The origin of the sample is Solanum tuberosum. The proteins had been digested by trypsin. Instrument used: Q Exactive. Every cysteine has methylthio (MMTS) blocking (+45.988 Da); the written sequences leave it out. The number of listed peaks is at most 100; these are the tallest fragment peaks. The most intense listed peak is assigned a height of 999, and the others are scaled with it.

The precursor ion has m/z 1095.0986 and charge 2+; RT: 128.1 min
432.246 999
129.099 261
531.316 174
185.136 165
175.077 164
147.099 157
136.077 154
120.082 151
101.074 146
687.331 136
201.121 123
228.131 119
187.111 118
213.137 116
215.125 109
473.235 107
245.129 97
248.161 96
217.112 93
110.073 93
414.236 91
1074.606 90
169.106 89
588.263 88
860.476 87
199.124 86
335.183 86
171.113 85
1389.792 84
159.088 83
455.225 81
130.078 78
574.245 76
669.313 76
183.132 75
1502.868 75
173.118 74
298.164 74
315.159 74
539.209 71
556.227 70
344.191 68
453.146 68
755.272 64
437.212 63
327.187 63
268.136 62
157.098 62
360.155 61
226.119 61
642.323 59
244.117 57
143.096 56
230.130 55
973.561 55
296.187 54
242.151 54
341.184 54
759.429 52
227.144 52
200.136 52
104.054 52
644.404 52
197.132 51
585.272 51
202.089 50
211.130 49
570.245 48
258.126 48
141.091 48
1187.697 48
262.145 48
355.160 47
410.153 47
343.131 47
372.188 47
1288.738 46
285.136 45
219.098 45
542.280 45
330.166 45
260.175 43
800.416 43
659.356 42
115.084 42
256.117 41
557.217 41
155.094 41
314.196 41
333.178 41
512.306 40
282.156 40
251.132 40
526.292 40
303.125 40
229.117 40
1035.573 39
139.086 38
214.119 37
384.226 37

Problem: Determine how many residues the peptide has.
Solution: It has 21 residues.

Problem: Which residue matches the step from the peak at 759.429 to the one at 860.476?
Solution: The match is threonine (T): gap 101.047, residue mass 101.048.

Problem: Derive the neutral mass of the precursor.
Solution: The expression (m/z − 1.00728) × 2 evaluates to 2188.183 Da.

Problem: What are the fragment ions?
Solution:
248.16: y2 +TK
432.25: y4 +PS
531.32: y5 +V
644.40: y6 +I
759.43: y7 +D
860.48: y8 +T
973.56: y9 +L
1074.61: y10 +T
1187.70: y11 +L
1288.74: y12 +T
1389.79: y13 +T
1502.87: y14 +L
574.25: b6
687.33: b7 +I
800.42: b8 +L
414.24: y4-H2O
355.16: b4-H2O
557.22: b6-NH3
187.11: a2
330.17: internal-LTD
360.16: internal-TGSN
372.19: internal-GSNI

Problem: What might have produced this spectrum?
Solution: VDTGSNILTTLTLTDIVPSTK, confident, 99%

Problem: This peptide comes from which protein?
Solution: Mitochondrial outer membrane protein porin 2-like (KY290_016994, A0ABQ7VA76), residues 69 to 89.

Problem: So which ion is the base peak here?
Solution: The peak at m/z 432.246 is assigned to y4, which represents the last 4 residues (PSTK), charge 1+.

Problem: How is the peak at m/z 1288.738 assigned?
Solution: The ion y12 accounts for m/z 1288.738: the last 12 residues (TLTLTDIVPSTK), charge 1+.